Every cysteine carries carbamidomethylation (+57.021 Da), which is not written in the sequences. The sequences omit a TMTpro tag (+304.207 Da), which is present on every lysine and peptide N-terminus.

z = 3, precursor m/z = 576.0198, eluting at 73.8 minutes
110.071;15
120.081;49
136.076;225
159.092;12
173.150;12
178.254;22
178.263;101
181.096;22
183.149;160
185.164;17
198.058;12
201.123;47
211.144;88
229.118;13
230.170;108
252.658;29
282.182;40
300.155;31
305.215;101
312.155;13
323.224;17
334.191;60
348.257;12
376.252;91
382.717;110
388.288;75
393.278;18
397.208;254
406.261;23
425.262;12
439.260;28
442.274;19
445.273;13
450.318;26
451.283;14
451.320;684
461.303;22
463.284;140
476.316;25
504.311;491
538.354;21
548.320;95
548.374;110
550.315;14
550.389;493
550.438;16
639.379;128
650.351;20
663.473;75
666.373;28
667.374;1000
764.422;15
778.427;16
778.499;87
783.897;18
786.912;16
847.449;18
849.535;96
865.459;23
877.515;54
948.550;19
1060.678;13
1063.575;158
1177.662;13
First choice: AQYPIADLVK [confident, 99%]
Modified residues: only the fixed ones; Molecular formula: C68[13C]14H134N14[15N]4O21; Precursor error: +3.1 ppm; Matched intensity: 76%; Bond coverage: 9 of 9; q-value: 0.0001; Organism: Mus musculus; Observed mass: 1725.038 Da; Residues whose order the peaks leave open: none
Marked peaks:
110.071;15 = unknown
120.081;49 = unknown
136.076;225 = immonium Y
159.092;12 = unknown
173.150;12 = unknown
178.254;22 = unknown
178.263;101 = unknown
181.096;22 = unknown
183.149;160 = internal PI-CO
185.164;17 = unknown
198.058;12 = unknown
201.123;47 = internal DL-CO
211.144;88 = internal PI
229.118;13 = internal DL
230.170;108 = unknown
252.658;29 = unknown
282.182;40 = internal PIA
300.155;31 = internal IAD
305.215;101 = whole tag
312.155;13 = unknown
323.224;17 = unknown
334.191;60 = unknown
348.257;12 = a1
376.252;91 = b1
382.717;110 = unknown
388.288;75 = unknown
393.278;18 = unknown
397.208;254 = internal PIAD
406.261;23 = unknown
425.262;12 = unknown
439.260;28 = unknown
442.274;19 = unknown
445.273;13 = unknown
450.318;26 = unknown
451.283;14 = unknown
451.320;684 = y1
461.303;22 = unknown
463.284;140 = unknown
476.316;25 = a2
504.311;491 = b2
538.354;21 = unknown
548.320;95 = unknown
548.374;110 = unknown
550.315;14 = unknown
550.389;493 = y2
550.438;16 = unknown
639.379;128 = a3
650.351;20 = b3-NH3
663.473;75 = y3
666.373;28 = unknown
667.374;1000 = b3
764.422;15 = b4
778.427;16 = unknown
778.499;87 = y4
783.897;18 = unknown
786.912;16 = unknown
847.449;18 = unknown
849.535;96 = y5
865.459;23 = unknown
877.515;54 = b5
948.550;19 = b6
1060.678;13 = unknown
1063.575;158 = b7
1177.662;13 = unknown

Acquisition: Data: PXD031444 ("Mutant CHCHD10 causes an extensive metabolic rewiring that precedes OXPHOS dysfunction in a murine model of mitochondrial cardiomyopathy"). Taxon: Mus musculus. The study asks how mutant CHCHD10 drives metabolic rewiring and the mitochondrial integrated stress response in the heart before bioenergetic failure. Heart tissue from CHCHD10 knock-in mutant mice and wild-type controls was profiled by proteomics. Experimental condition: material: heart. The proteins had been digested by trypsin. Fragmentation: HCD; instrument: Orbitrap Fusion Lumos.